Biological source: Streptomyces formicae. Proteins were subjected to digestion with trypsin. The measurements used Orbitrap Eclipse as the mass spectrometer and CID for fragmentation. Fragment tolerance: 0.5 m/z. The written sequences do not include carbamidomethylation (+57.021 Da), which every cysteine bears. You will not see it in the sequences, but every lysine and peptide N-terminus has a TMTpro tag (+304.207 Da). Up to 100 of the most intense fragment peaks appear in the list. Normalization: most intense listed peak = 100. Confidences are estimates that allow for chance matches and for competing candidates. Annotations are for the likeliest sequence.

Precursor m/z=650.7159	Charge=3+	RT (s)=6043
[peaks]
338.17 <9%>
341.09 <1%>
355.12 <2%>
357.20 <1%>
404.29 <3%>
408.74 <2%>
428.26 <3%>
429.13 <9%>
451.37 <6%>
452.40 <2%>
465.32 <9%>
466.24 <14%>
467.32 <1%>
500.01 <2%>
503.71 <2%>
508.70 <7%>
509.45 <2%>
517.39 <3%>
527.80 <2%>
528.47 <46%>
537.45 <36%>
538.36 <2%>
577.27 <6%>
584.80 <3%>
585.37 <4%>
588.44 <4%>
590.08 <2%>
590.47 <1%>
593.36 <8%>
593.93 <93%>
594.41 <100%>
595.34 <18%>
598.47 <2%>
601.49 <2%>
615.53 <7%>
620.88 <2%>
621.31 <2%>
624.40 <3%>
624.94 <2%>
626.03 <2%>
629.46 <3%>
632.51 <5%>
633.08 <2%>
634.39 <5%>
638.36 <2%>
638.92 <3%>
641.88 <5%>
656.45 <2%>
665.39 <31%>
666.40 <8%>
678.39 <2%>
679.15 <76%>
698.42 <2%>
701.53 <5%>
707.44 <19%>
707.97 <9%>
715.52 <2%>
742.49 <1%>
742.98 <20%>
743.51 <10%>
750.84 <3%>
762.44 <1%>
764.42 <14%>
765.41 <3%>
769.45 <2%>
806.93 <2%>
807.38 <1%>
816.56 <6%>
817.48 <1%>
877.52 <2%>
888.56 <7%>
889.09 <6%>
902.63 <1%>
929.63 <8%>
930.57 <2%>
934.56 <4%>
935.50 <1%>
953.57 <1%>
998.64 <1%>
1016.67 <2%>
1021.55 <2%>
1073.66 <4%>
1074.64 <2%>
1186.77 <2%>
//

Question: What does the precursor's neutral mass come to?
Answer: It comes to 1949.126 Da, via (m/z − 1.00728) × 3.

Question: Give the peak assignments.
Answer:
- 338.17: y2
- 466.24: y3
- 594.41: y5
- 665.39: y6
- 764.42: y7
- 877.52: y8
- 934.56: y9
- 404.29: b1
- 517.39: b2
- 588.44: b3
- 701.53: b4
- 816.56: b5
- 929.63: b6
- 465.32: b6++
- 1016.67: b7
- 1073.66: b8
- 593.93: b9++
- 679.15: b11++
- 707.44: b12++
- 742.98: b13++
- 806.93: b14++
- 888.56: b15++
- 577.27: y5-NH3
- 528.47: b8-H2O++
- 634.39: b10-H2O++
- 537.45: b8++ or y4
- 467.32: y3 isotope
- 595.34: y5 isotope
- 666.40: y6 isotope
- 765.41: y7 isotope
- 817.48: b5 isotope
- 930.57: b6 isotope
- 935.50: y9 isotope
- 1074.64: b8 isotope

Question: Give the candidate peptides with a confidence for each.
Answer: VIALDLSGLVAGAQYR
Probability: 0.99

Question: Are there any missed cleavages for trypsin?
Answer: Zero missed sites.

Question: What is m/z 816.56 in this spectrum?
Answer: Identity of m/z 816.56: b5 - the first 5 residues (VIALD), charge 1+.

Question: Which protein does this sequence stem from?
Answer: ATP-dependent Clp protease ATP-binding subunit ClpA (KY5_7762c, A0A291QLR8), residues 270 to 285.

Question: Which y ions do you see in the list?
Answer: y2, y3, y5, y6, y7, y8 and y9.